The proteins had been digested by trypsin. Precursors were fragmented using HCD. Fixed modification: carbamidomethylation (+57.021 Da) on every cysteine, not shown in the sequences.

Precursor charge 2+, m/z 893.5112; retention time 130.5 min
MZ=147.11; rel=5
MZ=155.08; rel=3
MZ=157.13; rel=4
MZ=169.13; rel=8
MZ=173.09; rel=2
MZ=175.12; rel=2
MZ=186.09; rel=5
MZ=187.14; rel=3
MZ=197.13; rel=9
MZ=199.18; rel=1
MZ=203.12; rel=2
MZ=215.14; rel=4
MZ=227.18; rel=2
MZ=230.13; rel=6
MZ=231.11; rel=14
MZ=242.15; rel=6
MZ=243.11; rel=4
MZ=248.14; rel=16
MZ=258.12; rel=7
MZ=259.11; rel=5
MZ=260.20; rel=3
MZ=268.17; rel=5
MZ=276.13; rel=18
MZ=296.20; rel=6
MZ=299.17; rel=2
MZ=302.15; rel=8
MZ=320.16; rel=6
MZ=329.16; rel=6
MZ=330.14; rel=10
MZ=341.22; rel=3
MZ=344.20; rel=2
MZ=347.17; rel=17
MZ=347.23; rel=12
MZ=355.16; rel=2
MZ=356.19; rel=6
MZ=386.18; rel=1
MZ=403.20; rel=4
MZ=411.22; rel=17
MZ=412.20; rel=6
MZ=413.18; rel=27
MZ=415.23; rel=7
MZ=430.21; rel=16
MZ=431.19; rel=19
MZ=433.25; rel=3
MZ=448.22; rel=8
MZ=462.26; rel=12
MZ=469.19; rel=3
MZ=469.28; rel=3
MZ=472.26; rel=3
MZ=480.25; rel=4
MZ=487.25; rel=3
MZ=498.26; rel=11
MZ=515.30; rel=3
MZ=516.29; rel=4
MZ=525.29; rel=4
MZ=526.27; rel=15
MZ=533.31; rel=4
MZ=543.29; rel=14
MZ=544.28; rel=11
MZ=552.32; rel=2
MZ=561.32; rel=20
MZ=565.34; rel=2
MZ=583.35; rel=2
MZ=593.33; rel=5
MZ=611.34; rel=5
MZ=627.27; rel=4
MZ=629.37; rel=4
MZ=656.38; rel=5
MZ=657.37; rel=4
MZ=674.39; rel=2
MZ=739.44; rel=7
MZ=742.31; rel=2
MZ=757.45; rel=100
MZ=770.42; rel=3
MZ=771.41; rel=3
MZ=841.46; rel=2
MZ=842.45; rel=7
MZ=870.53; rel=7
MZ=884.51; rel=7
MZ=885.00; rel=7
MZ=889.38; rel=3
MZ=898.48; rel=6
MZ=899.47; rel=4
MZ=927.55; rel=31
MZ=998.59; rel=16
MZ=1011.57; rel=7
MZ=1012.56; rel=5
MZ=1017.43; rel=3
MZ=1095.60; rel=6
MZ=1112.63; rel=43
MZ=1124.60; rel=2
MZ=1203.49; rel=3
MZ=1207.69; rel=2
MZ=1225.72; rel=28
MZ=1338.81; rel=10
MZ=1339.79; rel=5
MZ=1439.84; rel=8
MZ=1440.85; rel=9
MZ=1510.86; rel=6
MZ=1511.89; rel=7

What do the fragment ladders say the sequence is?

The precursor's neutral mass is 1785.008 Da, given m/z 893.5112 and charge 2+.

Start at 19.018 (water plus a proton) and follow the y series from the C-terminus:
y1 147.11: +128.09 = K
y2 260.20: +113.09 = L/I
y3 347.23: +87.03 = S
y4 462.26: +115.03 = D
y5 561.32: +99.06 = V
y7 757.45: +196.13 = possibly P + V (order not shown)
y8 870.53: +113.08 = L/I
y9 927.55: +57.02 = G
y10 998.59: +71.04 = A
y11 1112.63: +114.04 = N
y12 1225.72: +113.09 = L/I
y13 1338.81: +113.09 = L/I
y14 1439.84: +101.03 = T
Whole peptide (MH+) minus the last y ion: 346.18 = an open gap

b-ion ladder, read starting at the N-terminus, from a single proton (1.007):
b2 276.13: +275.12 = possibly F + Q, or K + M(+15.99) (order not shown)
b3 347.17: +71.04 = A
b4 448.22: +101.05 = T
b6 674.39: +226.17 = maybe L/I + L/I

That gives [gap 275.12]ATLLNAGL[gap 196.13]VDSLK; these steps do not settle the rest. L = Leu or Ile.

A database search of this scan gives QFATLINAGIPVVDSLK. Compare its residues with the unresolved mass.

275.12: QF, 275.127 by calculation
196.13: PV, 196.121 by calculation
Its calculated mass is 1785.004 Da, and the precursor gives 1785.008.

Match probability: 99%
Identified fragments:
- 147.11: y1
- 155.08: internal-AT-H2O
- 169.13: internal-PV-CO
- 173.09: internal-AT
- 186.09: internal-NA
- 187.14: internal-TL-CO
- 197.13: internal-PV
- 199.18: internal-LI-CO
- 215.14: internal-TL
- 227.18: internal-LI
- 242.15: internal-AGI
- 243.11: internal-NAG
- 248.14: a2
- 258.12: b2-H2O
- 259.11: b2-NH3
- 260.20: y2
- 268.17: internal-GIP
- 276.13: b2
- 296.20: internal-PVV
- 299.17: internal-INA
- 302.15: internal-FAT-H2O
- 320.16: internal-FAT
- 329.16: b3-H2O
- 330.14: b3-NH3
- 341.22: internal-LIN
- 347.17: b3
- 347.23: y3
- 356.19: internal-INAG
- 411.22: internal-PVVD
- 430.21: b4-H2O
- 431.19: b4-NH3
- 433.25: internal-FATL
- 448.22: b4
- 462.26: y4
- 543.29: b5-H2O
- 544.28: b5-NH3
- 561.32: y5
- 611.34: internal-PVVDSL
- 656.38: b6-H2O
- 657.37: b6-NH3
- 674.39: b6
- 739.44: y7-H2O
- 757.45: y7
- 770.42: b7-H2O
- 841.46: b8-H2O
- 842.45: b8-NH3
- 870.53: y8
- 884.51: prec-H2O++
- 885.00: prec-NH3++
- 898.48: b9-H2O
- 899.47: b9-NH3
- 927.55: y9
- 998.59: y10
- 1011.57: b10-H2O
- 1012.56: b10-NH3
- 1095.60: y11-NH3
- 1112.63: y11
- 1207.69: b12-H2O
- 1225.72: y12
- 1338.81: y13
- 1439.84: y14
- 1440.85: y14 iso1